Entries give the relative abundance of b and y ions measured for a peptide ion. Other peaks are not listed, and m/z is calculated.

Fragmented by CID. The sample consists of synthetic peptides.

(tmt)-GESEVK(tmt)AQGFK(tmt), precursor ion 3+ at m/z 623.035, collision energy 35
• 287.192 — 70 "b1+";
• 376.276 — 290 "y1+";
• 416.234 — 270 "b2+";
• 503.266 — 90 "b3+";
• 523.344 — 190 "y2+";
• 544.821 — 549 "b6++";
• 568.863 — 220 "y6++";
• 580.366 — 999 "y3+";
• 618.397 — 20 "y7++";
• 632.309 — 300 "b4+";
• 644.369 — 440 "b8++";
• 672.880 — 280 "b9++";
• 682.919 — 110 "y8++";
• 708.424 — 250 "y4+";
• 726.435 — 599 "y9++";
• 731.377 — 160 "b5+";
• 746.414 — 260 "b10++";
• 779.461 — 370 "y5+";
• 790.956 — 130 "y10++";
• 1088.635 — 120 "b6+";
• 1136.719 — 30 "y6+";
• 1159.672 — 20 "b7+";
• 1287.731 — 20 "b8+"

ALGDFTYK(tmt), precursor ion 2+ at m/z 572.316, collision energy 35
• 185.128 — 50 "b2+";
• 242.150 — 30 "b3+";
• 357.177 — 170 "b4+";
• 376.276 — 809 "y1+";
• 394.231 — 50 "y4++";
• 451.745 — 40 "y5++";
• 480.255 — 80 "y6++";
• 504.245 — 350 "b5+";
• 536.797 — 80 "y7++";
• 539.339 — 999 "y2+";
• 605.293 — 290 "b6+";
• 640.387 — 929 "y3+";
• 768.356 — 220 "b7+";
• 787.455 — 410 "y4+";
• 902.482 — 70 "y5+";
• 959.504 — 220 "y6+"

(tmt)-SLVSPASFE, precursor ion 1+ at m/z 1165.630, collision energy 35
• 430.286 — 310 "b2+";
• 529.355 — 729 "b3+";
• 550.251 — 110 "y5+";
• 616.387 — 999 "b4+";
• 637.283 — 80 "y6+";
• 713.440 — 30 "b5+";
• 736.351 — 10 "y7+";
• 784.477 — 360 "b6+";
• 849.435 — 40 "y8+";
• 871.509 — 609 "b7+";
• 1018.577 — 619 "b8+"

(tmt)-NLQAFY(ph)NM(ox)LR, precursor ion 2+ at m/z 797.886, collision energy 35
• 288.203 — 90 "y2+";
• 344.213 — 549 "b1+";
• 435.238 — 50 "y3+";
• 457.297 — 589 "b2+";
• 505.712 — 110 "y7++";
• 549.281 — 90 "y4+";
• 569.741 — 40 "y8++";
• 585.356 — 999 "b3+";
• 626.283 — 20 "y9++";
• 656.393 — 569 "b4+";
• 792.311 — 20 "y5+";
• 803.461 — 190 "b5+";
• 939.379 — 280 "y6+";
• 1010.417 — 589 "y7+";
• 1046.491 — 140 "b6+";
• 1138.475 — 40 "y8+";
• 1160.534 — 160 "b7+";
• 1251.559 — 210 "y9+";
• 1307.569 — 80 "b8+";
• 1420.653 — 180 "b9+"

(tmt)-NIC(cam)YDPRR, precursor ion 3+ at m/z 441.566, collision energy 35
• 175.119 — 110 "y1+";
• 214.640 — 999 "y3++";
• 272.154 — 30 "y4++";
• 428.273 — 20 "y3+";
• 457.297 — 20 "b2+";
• 574.790 — 30 "b7++";
• 617.328 — 20 "b3+";
• 895.418 — 390 "b5+"

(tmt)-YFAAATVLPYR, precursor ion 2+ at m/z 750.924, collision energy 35
• 374.721 — 60 "y6++";
• 393.234 — 500 "b1+";
• 410.240 — 10 "y7++";
• 435.235 — 170 "y3+";
• 540.302 — 430 "b2+";
• 548.319 — 200 "y4+";
• 611.339 — 410 "b3+";
• 647.388 — 100 "y5+";
• 682.376 — 519 "b4+";
• 753.413 — 80 "b5+";
• 819.472 — 350 "y7+";
• 854.461 — 250 "b6+";
• 890.509 — 500 "y8+";
• 953.529 — 200 "b7+";
• 961.547 — 579 "y9+";
• 1066.613 — 589 "b8+";
• 1108.615 — 999 "y10+";
• 1326.729 — 130 "b10+"

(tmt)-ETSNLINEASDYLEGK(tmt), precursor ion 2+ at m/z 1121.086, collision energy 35
• 359.213 — 80 "b1+";
• 376.276 — 50 "y1+";
• 433.297 — 370 "y2+";
• 460.260 — 70 "b2+";
• 547.292 — 70 "b3+";
• 562.340 — 190 "y3+";
• 661.335 — 430 "b4+";
• 675.424 — 110 "y4+";
• 774.419 — 629 "b5+";
• 838.487 — 999 "y5+";
• 887.504 — 619 "b6+";
• 953.514 — 170 "y6+";
• 1001.547 — 240 "b7+";
• 1040.546 — 350 "y7+";
• 1111.583 — 170 "y8+";
• 1130.589 — 220 "b8+";
• 1201.626 — 270 "b9+";
• 1240.626 — 190 "y9+";
• 1288.658 — 90 "b10+";
• 1354.669 — 609 "y10+";
• 1403.685 — 619 "b11+";
• 1467.753 — 330 "y11+";
• 1566.749 — 90 "b12+";
• 1580.837 — 90 "y12+";
• 1679.833 — 130 "b13+";
• 1694.880 — 60 "y13+";
• 1781.912 — 60 "y14+";
• 1808.875 — 190 "b14+";
• 1865.897 — 50 "b15+";
• 1882.960 — 110 "y15+"

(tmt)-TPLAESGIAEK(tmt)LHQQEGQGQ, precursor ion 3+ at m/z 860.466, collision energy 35
• 331.218 — 187 "b1+";
• 332.156 — 21 "y3+";
• 389.178 — 42 "y4+";
• 518.221 — 62 "y5+";
• 541.355 — 62 "b3+";
• 612.392 — 83 "b4+";
• 646.279 — 146 "y6+";
• 691.373 — 83 "y10++";
• 741.434 — 208 "b5+";
• 755.894 — 604 "y11++";
• 774.338 — 229 "y7+";
• 778.458 — 999 "b11++";
• 791.413 — 125 "y12++";
• 828.466 — 125 "b6+";
• 835.000 — 729 "b12++";
• 847.955 — 21 "y13++";
• 876.466 — 42 "y14++";
• 885.488 — 146 "b7+";
• 903.530 — 999 "b13++";
• 911.397 — 437 "y8+";
• 919.982 — 187 "y15++";
• 967.559 — 604 "b14++";
• 984.503 — 21 "y16++";
• 998.572 — 104 "b8+";
• 1020.021 — 62 "y17++";
• 1024.481 — 187 "y9+";
• 1031.589 — 271 "b15++";
• 1069.609 — 83 "b9+";
• 1096.110 — 250 "b16++";
• 1125.090 — 520 "y19++";
• 1188.650 — 62 "b18++";
• 1198.652 — 125 "b10+";
• 1217.161 — 42 "b19++";
• 1381.739 — 42 "y10+";
• 1510.781 — 21 "y11+";
• 1581.818 — 42 "y12+"

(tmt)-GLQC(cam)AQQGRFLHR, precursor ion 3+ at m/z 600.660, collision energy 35
• 175.119 — 70 "y1+";
• 287.192 — 40 "b1+";
• 312.178 — 30 "y2+";
• 393.230 — 10 "y6++";
• 400.276 — 80 "b2+";
• 425.262 — 30 "y3+";
• 457.259 — 10 "y7++";
• 521.289 — 10 "y8++";
• 528.334 — 130 "b3+";
• 556.807 — 30 "y9++";
• 572.330 — 80 "y4+";
• 614.825 — 130 "b9++";
• 636.823 — 30 "y10++";
• 688.365 — 270 "b4+";
• 700.852 — 30 "y11++";
• 744.901 — 380 "b11++";
• 757.394 — 30 "y12++";
• 759.402 — 80 "b5+";
• 785.453 — 10 "y6+";
• 813.430 — 999 "b12++";
• 887.461 — 50 "b6+";
• 1015.519 — 20 "b7+";
• 1488.794 — 10 "b11+"

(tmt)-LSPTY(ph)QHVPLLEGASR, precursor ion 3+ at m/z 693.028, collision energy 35
• 343.254 — 20 "b1+";
• 390.210 — 30 "y4+";
• 421.740 — 10 "y8++";
• 430.286 — 20 "b2+";
• 519.252 — 20 "y5+";
• 539.804 — 10 "y10++";
• 568.771 — 599 "b7++";
• 603.833 — 20 "y11++";
• 618.305 — 370 "b8++";
• 628.387 — 30 "b4+";
• 632.336 — 30 "y6+";
• 666.831 — 100 "b9++";
• 723.373 — 30 "b10++";
• 725.348 — 10 "y12++";
• 745.420 — 20 "y7+";
• 779.915 — 20 "b11++";
• 824.398 — 30 "y14++";
• 842.473 — 999 "y8+";
• 844.437 — 110 "b12++";
• 867.914 — 20 "y15++";
• 871.416 — 30 "b5+";
• 872.947 — 30 "b13++";
• 908.466 — 10 "b14++";
• 941.541 — 80 "y9+";
• 951.982 — 10 "b15++";
• 999.475 — 100 "b6+";
• 1078.600 — 10 "y10+";
• 1235.602 — 20 "b8+"

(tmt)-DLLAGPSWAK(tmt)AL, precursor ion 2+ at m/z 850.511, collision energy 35
• 345.197 — 400 "b1+";
• 458.281 — 500 "b2+";
• 501.303 — 20 "y7++";
• 529.813 — 20 "y8++";
• 560.397 — 200 "y3+";
• 565.332 — 30 "y9++";
• 571.365 — 779 "b3+";
• 631.434 — 280 "y4+";
• 642.402 — 799 "b4+";
• 678.416 — 50 "y11++";
• 699.424 — 509 "b5+";
• 749.445 — 649 "b10++";
• 784.964 — 859 "b11++";
• 796.477 — 50 "b6+";
• 817.513 — 260 "y5+";
• 883.509 — 120 "b7+";
• 904.545 — 70 "y6+";
• 1001.598 — 549 "y7+";
• 1058.620 — 999 "y8+";
• 1069.588 — 110 "b8+";
• 1129.657 — 759 "y9+";
• 1140.625 — 140 "b9+";
• 1242.741 — 250 "y10+";
• 1355.825 — 190 "y11+"

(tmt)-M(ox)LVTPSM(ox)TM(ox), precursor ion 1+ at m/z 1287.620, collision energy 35
• 377.206 — 30 "b1+";
• 490.290 — 90 "b2+";
• 589.358 — 370 "b3+";
• 598.221 — 200 "y5+";
• 690.406 — 999 "b4+";
• 699.269 — 140 "y6+";
• 798.337 — 20 "y7+";
• 874.491 — 80 "b6+";
• 911.421 — 60 "y8+";
• 1021.526 — 150 "b7+";
• 1122.574 — 310 "b8+"

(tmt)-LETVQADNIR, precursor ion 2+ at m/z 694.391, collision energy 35
• 288.203 — 30 "y2+";
• 343.254 — 180 "b1+";
• 402.246 — 909 "y3+";
• 472.297 — 370 "b2+";
• 517.273 — 60 "y4+";
• 573.345 — 220 "b3+";
• 588.310 — 80 "y5+";
• 672.413 — 470 "b4+";
• 716.369 — 150 "y6+";
• 800.472 — 310 "b5+";
• 815.437 — 140 "y7+";
• 871.509 — 160 "b6+";
• 916.485 — 390 "y8+";
• 986.536 — 999 "b7+";
• 1045.527 — 380 "y9+";
• 1100.578 — 200 "b8+";
• 1213.663 — 160 "b9+"

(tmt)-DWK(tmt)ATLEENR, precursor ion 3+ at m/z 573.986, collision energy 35
• 175.119 — 45 "y1+";
• 289.162 — 590 "y2+";
• 418.204 — 197 "y3+";
• 480.289 — 91 "b4++";
• 531.276 — 166 "b2+";
• 547.247 — 61 "y4+";
• 587.355 — 166 "b6++";
• 595.341 — 45 "y8++";
• 651.877 — 620 "b7++";
• 660.331 — 61 "y5+";
• 716.398 — 999 "b8++";
• 761.379 — 91 "y6+";
• 773.419 — 363 "b9++";
• 832.416 — 61 "y7+"